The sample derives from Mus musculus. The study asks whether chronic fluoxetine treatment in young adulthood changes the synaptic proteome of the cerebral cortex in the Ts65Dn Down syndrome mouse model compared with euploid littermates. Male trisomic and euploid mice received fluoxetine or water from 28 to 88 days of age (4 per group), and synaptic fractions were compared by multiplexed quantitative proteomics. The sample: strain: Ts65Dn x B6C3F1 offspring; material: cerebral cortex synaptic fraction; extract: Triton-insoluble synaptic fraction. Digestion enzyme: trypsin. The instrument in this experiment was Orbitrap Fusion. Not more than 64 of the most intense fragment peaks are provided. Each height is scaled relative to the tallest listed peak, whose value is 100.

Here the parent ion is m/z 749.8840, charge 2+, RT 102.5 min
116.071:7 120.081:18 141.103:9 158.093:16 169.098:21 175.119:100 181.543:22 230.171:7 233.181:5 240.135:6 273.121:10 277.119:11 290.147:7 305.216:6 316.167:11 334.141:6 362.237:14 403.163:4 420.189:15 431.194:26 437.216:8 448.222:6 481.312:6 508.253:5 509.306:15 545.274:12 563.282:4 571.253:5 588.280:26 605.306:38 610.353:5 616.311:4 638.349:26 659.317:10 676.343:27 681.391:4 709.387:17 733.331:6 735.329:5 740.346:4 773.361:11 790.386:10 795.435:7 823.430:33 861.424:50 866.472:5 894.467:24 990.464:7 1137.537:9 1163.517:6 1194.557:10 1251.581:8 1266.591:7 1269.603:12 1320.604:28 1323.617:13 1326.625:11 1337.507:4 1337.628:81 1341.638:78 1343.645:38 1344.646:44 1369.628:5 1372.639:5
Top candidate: (tmtpro)-GFEANAPAFDR
ID confidence: 99%
Could also be: none found
Modifications: a TMTpro tag on the N-terminus
Molecular formula: C61[13C]7H100N16[15N]2O20
Monoisotopic mass: 1497.7537 Da
Precursor error: -0.2 ppm
Share of listed intensity explained: 58%
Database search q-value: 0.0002
From protein: Synaptojanin-1 (Synj1, Q8CHC4)
Position in protein: 274-284
Observed mass: 1497.753 Da
Explained peaks:
| m/z | ion |
|---|---|
| 175.119 | y1 |
| 861.424 | y8 |
| 605.306 | y5 |
| 823.430 | b5 |
| 676.343 | y6 |
| 431.194 | internal-PAFD |
| 588.280 | y5-NH3 |
| 638.349 | b3 |
| 894.467 | b6 |
| 169.098 | internal-AP |
| 120.081 | imm F |
| 709.387 | b4 |
| 158.093 | y1-NH3 |
| 509.306 | b2 |
| 420.189 | y3-NH3 |
| 362.237 | b1 |
| 773.361 | y7-NH3 |
| 316.167 | internal-PAF |
| 277.119 | internal-FE |
| 659.317 | y6-NH3 |
| 273.121 | y2-NH3 |
| 790.386 | y7 |
| 141.103 | internal-AP-CO |
| 1137.537 | y10 |
| 437.216 | y3 |
| 990.464 | y9 |
| 290.147 | y2 |
| 795.435 | a5 |
| 305.216 | cleaved tag |
| 240.135 | internal-APA |
| 481.312 | a2 |
| 334.141 | internal-AFD |
| 610.353 | a3 |
| 866.472 | a6 |
| 508.253 | y4 |
| 681.391 | a4 |